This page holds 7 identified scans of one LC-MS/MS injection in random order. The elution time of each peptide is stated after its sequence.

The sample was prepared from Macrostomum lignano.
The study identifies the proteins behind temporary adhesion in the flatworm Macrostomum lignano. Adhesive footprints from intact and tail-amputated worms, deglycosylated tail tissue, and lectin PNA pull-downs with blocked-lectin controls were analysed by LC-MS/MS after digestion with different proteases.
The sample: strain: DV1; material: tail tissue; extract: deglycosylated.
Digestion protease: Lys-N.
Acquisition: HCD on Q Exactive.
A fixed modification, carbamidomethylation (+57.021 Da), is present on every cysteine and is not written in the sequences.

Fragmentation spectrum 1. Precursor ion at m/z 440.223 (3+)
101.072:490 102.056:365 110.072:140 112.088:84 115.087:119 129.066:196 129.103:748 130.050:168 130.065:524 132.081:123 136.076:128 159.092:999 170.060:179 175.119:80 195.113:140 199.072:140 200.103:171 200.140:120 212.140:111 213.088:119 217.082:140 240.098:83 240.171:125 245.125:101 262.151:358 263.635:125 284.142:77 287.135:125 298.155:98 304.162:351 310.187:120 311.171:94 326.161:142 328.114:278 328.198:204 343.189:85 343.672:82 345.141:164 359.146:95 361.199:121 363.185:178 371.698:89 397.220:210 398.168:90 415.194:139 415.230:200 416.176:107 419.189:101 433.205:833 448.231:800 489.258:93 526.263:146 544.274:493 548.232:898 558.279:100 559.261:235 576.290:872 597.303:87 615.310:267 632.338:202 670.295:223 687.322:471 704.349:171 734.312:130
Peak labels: y2 (262.151), y3 (448.231), y4 (576.290), y5 (704.349), b2 (200.140), b3 (328.198), b4 (415.230), b5 (544.274), b6 (615.310), y2-NH3 (245.125), y4-H2O (558.279), y4-NH3 (559.261), y5-NH3 (687.322), y5-H2O^2+ (343.672), b3-H2O (310.187), b3-NH3 (311.171), b4-H2O (397.220), b5-H2O (526.263), b5-H2O^2+ (263.635), b6-H2O (597.303), b7-H2O^2+ (363.185), int SE-H2O (199.072), int AQ (200.103), int SE (217.082), int AQS (287.135), int WR (343.189), int QSE (345.141), int AQSE (416.176), immonium Q (101.072), immonium E (102.056), immonium R-NH3 (112.088), immonium W (159.092)
Assignment: KAQSEAQQWRS
Confidence in the match: 99%
tR = 17.8 min

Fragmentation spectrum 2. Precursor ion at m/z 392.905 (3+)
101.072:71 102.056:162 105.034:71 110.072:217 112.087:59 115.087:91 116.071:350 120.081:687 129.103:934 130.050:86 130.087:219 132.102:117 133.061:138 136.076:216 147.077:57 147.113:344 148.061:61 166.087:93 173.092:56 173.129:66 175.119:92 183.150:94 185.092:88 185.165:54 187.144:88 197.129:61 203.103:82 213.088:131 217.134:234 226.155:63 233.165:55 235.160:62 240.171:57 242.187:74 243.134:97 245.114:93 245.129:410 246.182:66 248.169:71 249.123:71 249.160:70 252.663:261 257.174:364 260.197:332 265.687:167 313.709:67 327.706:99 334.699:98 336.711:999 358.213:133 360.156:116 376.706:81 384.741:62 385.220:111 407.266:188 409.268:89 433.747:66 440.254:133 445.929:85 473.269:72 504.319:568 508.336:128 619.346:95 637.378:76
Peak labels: y1 (147.113), y2 (260.197), y3 (407.266), y4 (504.319), y4^2+ (252.663), y5 (619.346), b2^2+ (129.103), y1-NH3 (130.087), y2-H2O (242.187), b2-NH3 (240.171), int PFL (358.213), int DPF (360.156), immonium F (120.081)
Assignment: KKTTVDPFLK
Confidence in the match: 99%
tR = 25.0 min

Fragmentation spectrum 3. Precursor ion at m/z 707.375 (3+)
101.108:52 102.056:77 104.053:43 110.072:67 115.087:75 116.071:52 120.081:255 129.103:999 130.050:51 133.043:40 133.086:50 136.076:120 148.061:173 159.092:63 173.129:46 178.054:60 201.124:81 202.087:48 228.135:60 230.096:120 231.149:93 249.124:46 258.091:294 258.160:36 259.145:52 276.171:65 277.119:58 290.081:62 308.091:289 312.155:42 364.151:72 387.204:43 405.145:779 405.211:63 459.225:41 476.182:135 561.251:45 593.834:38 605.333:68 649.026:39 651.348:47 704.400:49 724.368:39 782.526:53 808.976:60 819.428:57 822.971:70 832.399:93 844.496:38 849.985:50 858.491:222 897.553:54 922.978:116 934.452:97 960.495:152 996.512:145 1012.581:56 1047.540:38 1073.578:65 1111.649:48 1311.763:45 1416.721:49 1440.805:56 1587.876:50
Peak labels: y1 (148.061), y2 (308.091), y3 (405.145), y4 (476.182), y7 (832.399), y8 (960.495), y9 (1073.578), y10^2+ (593.834), y11^2+ (651.348), y12 (1416.721), y16^2+ (922.978), y17^2+ (996.512), b2 (276.171), b3 (405.211), b5 (605.333), b6 (704.400), b7 (819.428), b8 (934.452), b9 (1047.540), b14^2+ (822.971), b15^2+ (858.491), y1-H2O (130.050), y2-H2O (290.081), b2-H2O (258.160), b2-NH3 (259.145), b3-H2O (387.204), a1 (101.108), int SL-CO (173.129), int SL (201.124), int PC-CO (230.096), int FE-CO (249.124), int PC (258.091), int FE (277.119), int FES (364.151), immonium E (102.056), immonium F (120.081), immonium C(cam) (133.043)
Assignment: KFESLVDDLIKRTVAPCE
Confidence in the match: 99%
tR = 52.4 min

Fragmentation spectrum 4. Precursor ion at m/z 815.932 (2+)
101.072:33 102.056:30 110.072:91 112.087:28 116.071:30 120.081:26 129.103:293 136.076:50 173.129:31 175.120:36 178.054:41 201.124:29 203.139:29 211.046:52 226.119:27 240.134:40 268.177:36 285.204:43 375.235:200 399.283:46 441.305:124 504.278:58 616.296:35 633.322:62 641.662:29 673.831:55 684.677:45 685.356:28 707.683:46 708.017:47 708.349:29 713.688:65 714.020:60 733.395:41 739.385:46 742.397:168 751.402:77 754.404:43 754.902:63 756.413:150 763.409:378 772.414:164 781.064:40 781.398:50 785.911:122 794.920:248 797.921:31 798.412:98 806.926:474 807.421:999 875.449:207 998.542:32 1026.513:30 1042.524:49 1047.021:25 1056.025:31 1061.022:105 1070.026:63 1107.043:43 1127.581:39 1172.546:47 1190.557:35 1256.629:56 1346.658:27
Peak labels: y3 (375.235), y4 (504.278), y5 (633.322), y7 (875.449), y10 (1190.557), y11 (1346.658), y11^2+ (673.831), b2 (285.204), b3 (441.305), b6 (756.413), b8 (998.542), b9 (1127.581), b10 (1256.629), b11^2+ (685.356), b12^2+ (763.409), y5-NH3 (616.296), y10-H2O (1172.546), b2-NH3 (268.177), b6-NH3 (739.385), b12-H2O^2+ (754.404), b12-NH3^2+ (754.902), precursor-H2O^2+ (806.926), precursor-NH3^2+ (807.421), immonium E (102.056), immonium R-NH3 (112.087)
Assignment: KRREADLEEELRS
Confidence in the match: 99%
tR = 23.4 min

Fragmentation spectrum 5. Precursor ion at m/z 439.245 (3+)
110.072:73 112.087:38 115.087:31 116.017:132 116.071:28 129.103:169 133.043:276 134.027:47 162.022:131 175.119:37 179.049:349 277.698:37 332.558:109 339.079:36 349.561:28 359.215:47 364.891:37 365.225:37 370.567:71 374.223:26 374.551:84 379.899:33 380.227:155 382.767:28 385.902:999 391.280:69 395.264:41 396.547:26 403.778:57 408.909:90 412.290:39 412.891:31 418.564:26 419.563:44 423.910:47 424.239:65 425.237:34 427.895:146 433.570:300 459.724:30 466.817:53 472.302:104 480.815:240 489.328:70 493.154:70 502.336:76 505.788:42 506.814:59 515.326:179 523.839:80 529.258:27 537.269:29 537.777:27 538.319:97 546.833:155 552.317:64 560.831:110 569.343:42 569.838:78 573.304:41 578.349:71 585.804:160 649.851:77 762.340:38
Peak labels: y1 (179.049), y2 (339.079), y4 (493.154), y6 (762.340), y7^2+ (459.724), y8^2+ (537.777), y9^3+ (396.547), b4^2+ (277.698), b6^2+ (412.290), b8^2+ (489.328), b9^2+ (569.343), y8-NH3^2+ (529.258), y9-NH3^2+ (585.804), b6-NH3^2+ (403.778), b8-NH3^2+ (480.815), b9-NH3^2+ (560.831), precursor-NH3^3+ (433.570), immonium R-NH3 (112.087), immonium C(cam) (133.043)
Assignment: KLRRIRPGCC
Confidence in the match: 99%
tR = 14.0 min

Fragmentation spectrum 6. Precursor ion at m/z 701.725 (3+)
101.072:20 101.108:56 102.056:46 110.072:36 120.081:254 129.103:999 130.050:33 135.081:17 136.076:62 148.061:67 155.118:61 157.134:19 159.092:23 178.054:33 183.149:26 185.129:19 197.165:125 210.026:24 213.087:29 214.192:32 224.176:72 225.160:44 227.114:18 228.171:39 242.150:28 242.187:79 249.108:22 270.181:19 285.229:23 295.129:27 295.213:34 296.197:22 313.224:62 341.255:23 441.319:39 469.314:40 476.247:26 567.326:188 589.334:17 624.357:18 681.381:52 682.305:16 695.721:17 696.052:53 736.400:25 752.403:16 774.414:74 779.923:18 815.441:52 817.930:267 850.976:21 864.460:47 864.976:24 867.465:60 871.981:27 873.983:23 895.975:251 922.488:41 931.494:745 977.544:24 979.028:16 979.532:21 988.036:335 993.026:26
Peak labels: y4 (476.247), y5 (589.334), y6 (736.400), y8 (864.460), y9 (977.544), y10^2+ (567.326), y12^2+ (681.381), y14^2+ (774.414), y15^2+ (817.930), y16^2+ (867.465), y17^2+ (895.975), y18^2+ (931.494), y19^2+ (988.036), b2 (242.187), b3 (313.224), b5 (469.314), y18-H2O^2+ (922.488), y19-H2O^2+ (979.028), y19-NH3^2+ (979.532), b2-H2O (224.176), b2-NH3 (225.160), b3-H2O (295.213), b3-NH3 (296.197), a1 (101.108), a2 (214.192), a3 (285.229), a5 (441.319), precursor-H2O^3+ (695.721), precursor-NH3^3+ (696.052), int LA-CO (157.134), int LA (185.129), int LAG (242.150), immonium E (102.056), immonium F (120.081)
Assignment: KLAGVSGEIDRLGAFISRVD
Confidence in the match: 99%
tR = 50.9 min

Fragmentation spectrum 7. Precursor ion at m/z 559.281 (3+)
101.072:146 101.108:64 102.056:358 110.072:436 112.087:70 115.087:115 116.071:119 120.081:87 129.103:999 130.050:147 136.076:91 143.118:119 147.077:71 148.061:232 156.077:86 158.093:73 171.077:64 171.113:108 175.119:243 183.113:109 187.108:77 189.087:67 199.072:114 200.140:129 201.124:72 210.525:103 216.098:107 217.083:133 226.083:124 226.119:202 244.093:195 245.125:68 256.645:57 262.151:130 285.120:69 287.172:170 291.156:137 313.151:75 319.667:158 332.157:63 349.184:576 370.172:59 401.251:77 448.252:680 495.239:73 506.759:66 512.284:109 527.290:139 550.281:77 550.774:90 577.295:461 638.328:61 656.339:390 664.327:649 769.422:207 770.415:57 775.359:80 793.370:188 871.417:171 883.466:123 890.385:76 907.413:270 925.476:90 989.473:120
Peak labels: y1 (175.119), y2 (262.151), y3 (349.184), y4 (448.252), y5 (577.295), y6 (664.327), y7 (793.370), y8 (907.413), b2 (200.140), b3 (287.172), b5 (512.284), b5^2+ (256.645), b7 (656.339), b8 (769.422), b9 (883.466), b10^2+ (506.759), y1-NH3 (158.093), y2-NH3 (245.125), y3-NH3 (332.157), y7-H2O (775.359), y8-NH3 (890.385), b2-NH3 (183.113), b6-H2O^2+ (291.156), b7-H2O (638.328), b7-H2O^2+ (319.667), a1 (101.108), int GI-CO (143.118), int GI (171.113), int VS (187.108), int ES-CO (189.087), int ES-H2O (199.072), int QS (216.098), int ES (217.083), int NE-H2O (226.083), int PQ (226.119), int NE (244.093), int SPQ (313.151), int PQSG (370.172), immonium Q (101.072), immonium E (102.056), immonium R-NH3 (112.087)
Assignment: KASPQSGINESEVSSR
Confidence in the match: 99%
tR = 20.5 min